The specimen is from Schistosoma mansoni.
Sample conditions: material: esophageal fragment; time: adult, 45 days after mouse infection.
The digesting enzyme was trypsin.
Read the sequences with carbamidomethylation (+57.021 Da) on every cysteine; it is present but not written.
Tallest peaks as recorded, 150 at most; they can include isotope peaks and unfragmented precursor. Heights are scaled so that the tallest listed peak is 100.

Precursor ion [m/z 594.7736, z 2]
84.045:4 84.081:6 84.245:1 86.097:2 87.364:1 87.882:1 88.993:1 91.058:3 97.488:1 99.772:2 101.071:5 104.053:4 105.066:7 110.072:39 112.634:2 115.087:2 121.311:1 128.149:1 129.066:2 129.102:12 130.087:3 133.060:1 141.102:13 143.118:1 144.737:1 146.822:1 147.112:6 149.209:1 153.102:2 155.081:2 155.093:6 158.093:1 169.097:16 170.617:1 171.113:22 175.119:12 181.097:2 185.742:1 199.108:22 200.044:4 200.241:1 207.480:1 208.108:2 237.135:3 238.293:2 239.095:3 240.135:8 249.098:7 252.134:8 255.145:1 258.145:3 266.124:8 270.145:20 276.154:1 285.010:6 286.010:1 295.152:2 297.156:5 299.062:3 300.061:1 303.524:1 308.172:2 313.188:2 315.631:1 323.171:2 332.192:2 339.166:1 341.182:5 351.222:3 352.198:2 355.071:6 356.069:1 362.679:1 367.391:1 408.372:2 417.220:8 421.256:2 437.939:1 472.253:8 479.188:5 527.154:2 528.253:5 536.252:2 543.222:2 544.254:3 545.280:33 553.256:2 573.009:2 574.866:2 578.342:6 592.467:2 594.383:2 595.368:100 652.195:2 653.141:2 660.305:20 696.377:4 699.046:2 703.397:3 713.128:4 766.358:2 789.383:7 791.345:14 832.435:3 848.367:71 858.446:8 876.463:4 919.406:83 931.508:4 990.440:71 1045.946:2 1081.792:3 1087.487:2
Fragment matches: 175.119 y1; 417.220 y4; 545.280 y5; 660.305 y6; 791.345 y7; 848.367 y8; 919.406 y9; 990.440 y10; 1087.487 y11; 544.254 y11++; 199.108 b2; 270.145 b3; 341.182 b4; 158.093 y1-NH3; 528.253 y5-NH3; 181.097 b2-H2O; 252.134 b3-H2O; 323.171 b4-H2O; 171.113 a2; 313.188 a4; 129.066 int AG; 141.102 int PA-CO; 169.097 int PA; 240.135 int PAA; 297.156 int PAAG; 543.222 int PAAGMD; 84.045 imm Q-NH3; 101.071 imm Q; 104.053 imm M
Proposed peptide: TPAAGMDQGGQR
Confidence: very high, 99%
Next best: none
PTMs: none
Chemical formula: C46H77N17O18S
Calculated monoisotopic mass: 1187.5353 Da
Error: -2.2 ppm
Explained intensity: 56%
Backbone bonds with an ion: 9 of 11
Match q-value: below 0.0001
Protein: Putative 40s ribosomal protein S10 (G4VIL3)
Residues the ladder does not order: G9-Q11